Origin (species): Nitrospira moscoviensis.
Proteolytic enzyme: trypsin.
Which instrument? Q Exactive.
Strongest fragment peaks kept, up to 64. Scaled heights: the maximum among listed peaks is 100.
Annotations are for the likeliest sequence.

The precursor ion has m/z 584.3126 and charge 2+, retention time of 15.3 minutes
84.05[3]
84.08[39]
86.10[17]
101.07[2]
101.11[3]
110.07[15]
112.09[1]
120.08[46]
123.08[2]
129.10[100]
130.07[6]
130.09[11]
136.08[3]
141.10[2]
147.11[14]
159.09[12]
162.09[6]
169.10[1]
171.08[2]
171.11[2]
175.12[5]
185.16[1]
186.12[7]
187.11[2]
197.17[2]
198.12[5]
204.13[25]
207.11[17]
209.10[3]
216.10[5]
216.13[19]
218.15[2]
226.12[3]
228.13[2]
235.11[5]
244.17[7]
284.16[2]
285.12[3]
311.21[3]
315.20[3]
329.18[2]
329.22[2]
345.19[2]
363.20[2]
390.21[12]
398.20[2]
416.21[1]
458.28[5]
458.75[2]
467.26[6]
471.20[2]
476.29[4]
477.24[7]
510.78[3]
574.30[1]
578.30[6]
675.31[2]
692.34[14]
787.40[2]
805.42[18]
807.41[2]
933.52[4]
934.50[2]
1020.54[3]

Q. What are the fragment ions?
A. 147.11 (y1); 204.13 (y2); 390.21 (y3); 477.24 (y4); 578.30 (y5); 692.34 (y6); 805.42 (y7); 933.52 (y8); 467.26 (y8++); 510.78 (y9++); 235.11 (b2); 363.20 (b3); 476.29 (b4); 129.10 (y1-H2O); 130.09 (y1-NH3); 186.12 (y2-H2O); 187.11 (y2-NH3); 675.31 (y6-NH3); 787.40 (y7-H2O); 458.75 (y8-NH3++); 345.19 (b3-H2O); 458.28 (b4-H2O); 207.11 (a2); 198.12 (internal SK-H2O); 216.10 (internal NT); 216.13 (internal SK); 228.13 (internal LN); 311.21 (internal SKL-H2O); 329.18 (internal LNT); 329.22 (internal SKL); 416.21 (internal LNTS); 84.08 (Imm-K-NH3); 86.10 (Imm-L/I); 101.11 (Imm-K); 120.08 (Imm-F); 159.09 (Imm-W)

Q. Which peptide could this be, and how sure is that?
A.
  FSKLNTSWGK (confidence 99%)

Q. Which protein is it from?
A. Putative Nitrite oxidoreductase, alpha subunit (NITMOv2_4033, A0A0K2GIJ5), residues 299 to 308 (not unique: other genes encoding it, 4).

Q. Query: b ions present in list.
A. b2, b3 and b4.

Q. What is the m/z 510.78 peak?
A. The ion observed at m/z 510.78 is y9++. It represents the last 9 residues (SKLNTSWGK), charge 2+.